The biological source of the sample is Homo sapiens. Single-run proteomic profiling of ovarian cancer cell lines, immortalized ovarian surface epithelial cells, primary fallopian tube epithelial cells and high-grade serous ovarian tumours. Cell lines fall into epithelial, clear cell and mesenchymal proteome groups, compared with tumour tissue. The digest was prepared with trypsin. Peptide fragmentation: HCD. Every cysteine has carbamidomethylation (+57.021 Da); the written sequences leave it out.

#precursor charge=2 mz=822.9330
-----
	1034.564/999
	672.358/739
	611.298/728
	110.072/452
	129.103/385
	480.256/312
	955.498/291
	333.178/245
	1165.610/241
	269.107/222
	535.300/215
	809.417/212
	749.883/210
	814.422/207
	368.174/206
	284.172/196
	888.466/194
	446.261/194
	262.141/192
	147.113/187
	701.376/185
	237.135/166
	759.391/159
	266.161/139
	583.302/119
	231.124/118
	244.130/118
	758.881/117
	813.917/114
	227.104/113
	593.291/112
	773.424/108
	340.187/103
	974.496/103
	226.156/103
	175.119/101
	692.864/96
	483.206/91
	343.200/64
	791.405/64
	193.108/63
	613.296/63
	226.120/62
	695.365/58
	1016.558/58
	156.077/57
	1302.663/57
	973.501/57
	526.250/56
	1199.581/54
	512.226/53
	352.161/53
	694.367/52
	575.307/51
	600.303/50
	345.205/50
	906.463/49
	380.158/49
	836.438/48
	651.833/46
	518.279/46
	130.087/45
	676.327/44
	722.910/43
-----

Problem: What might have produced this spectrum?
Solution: KDVHMPKHPELADK [99%]

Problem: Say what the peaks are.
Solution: 110.07 -> Imm-H; 129.10 -> y1-H2O; 130.09 -> y1-NH3; 147.11 -> y1; 226.12 -> b2-H2O; 226.16 -> int(PK); 227.10 -> b2-NH3; 237.14 -> int(VH); 244.13 -> b2; 262.14 -> y2; 266.16 -> int(KH); 269.11 -> int(HM); 333.18 -> y3; 340.19 -> int(PEL); 343.20 -> b3; 352.16 -> int(DVH); 368.17 -> int(VHM); 446.26 -> y4; 480.26 -> b4; 483.21 -> int(DVHM); 526.25 -> int(PELAD); 575.31 -> y5; 583.30 -> y10^2+; 593.29 -> b5-H2O; 600.30 -> b10^2+; 611.30 -> b5; 651.83 -> y11^2+; 672.36 -> y6; 692.86 -> y12-NH3^2+; 701.38 -> y12^2+; 749.88 -> b13^2+; 758.88 -> y13^2+; 791.41 -> y7-H2O; 809.42 -> y7; 813.92 -> parent-H2O^2+; 814.42 -> parent-NH3^2+; 836.44 -> b7; 955.50 -> b8-H2O; 973.50 -> b8; 1016.56 -> y9-H2O; 1034.56 -> y9; 1165.61 -> y10; 1302.66 -> y11

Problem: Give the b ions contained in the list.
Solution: b2, b3, b4, b5, b7, b8, b10 and b13.

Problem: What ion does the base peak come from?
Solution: The peak at m/z 1034.564 is assigned to y9, which represents the last 9 residues (PKHPELADK), charge 1+.

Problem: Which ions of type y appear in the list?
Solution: y1, y2, y3, y4, y5, y6, y7, y9, y10, y11, y12 and y13.

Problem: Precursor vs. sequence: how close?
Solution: The error is +3.7 ppm, given a calculated m/z of 822.9300.